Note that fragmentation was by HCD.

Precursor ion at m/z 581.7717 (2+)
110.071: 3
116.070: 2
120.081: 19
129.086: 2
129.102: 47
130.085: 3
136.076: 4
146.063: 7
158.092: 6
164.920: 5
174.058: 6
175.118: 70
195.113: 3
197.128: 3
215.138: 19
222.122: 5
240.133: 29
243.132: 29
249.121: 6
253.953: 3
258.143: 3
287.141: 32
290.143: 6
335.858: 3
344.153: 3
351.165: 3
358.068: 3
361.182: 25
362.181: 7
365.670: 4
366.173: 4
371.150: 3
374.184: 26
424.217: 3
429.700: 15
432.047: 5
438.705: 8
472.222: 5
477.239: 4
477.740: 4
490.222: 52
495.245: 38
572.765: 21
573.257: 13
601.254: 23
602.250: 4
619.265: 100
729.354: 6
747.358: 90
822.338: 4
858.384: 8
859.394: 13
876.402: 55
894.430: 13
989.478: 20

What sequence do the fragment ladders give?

The precursor ion (m/z 581.7717, charge 2+) has a neutral mass of 1161.529 Da.

In the y series, reading runs from the C-terminus and begins at water plus a proton (19.018):
y1 175.118: +156.100 = R
y2 290.143: +115.025 = D
y3 361.182: +71.039 = A
y4 490.222: +129.040 = E
y5 619.265: +129.043 = E
y6 747.358: +128.093 = K
y7 876.402: +129.044 = E
y8 989.478: +113.076 = L/I
Last y ion to MH+: 173.06 = M with the terminal +42.01

b ions read from the N-terminal end; the starting point is a proton (1.007):
b1 174.058: +173.051 = M with the terminal +42.01
b2 287.141: +113.083 = L/I

Matched peptide: (ac)-MLEKEEADR. Calculated mass: 1161.534 Da. Telling L from I takes more than these masses.

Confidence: 99%
Fragment annotation: 619.265 is y5 | 747.358 is y6 | 175.118 is y1 | 876.402 is y7 | 490.222 is y4 | 495.245 is y8^2+ | 287.141 is b2 | 243.132 is int. LE | 240.133 is int. EK-H2O | 374.184 is y6^2+ | 361.182 is y3 | 601.254 is y5-H2O | 572.765 is precursor-H2O^2+ | 989.478 is y8 | 215.138 is int. LE-CO | 429.700 is y7-H2O^2+ | 573.257 is precursor-NH3^2+ | 438.705 is y7^2+ | 858.384 is y7-H2O | 146.063 is a1 | 158.092 is y1-NH3 | 174.058 is b1 | 729.354 is y6-H2O | 290.143 is y2 | 365.670 is y6-NH3^2+ | 344.153 is y3-NH3 | 258.143 is int. EK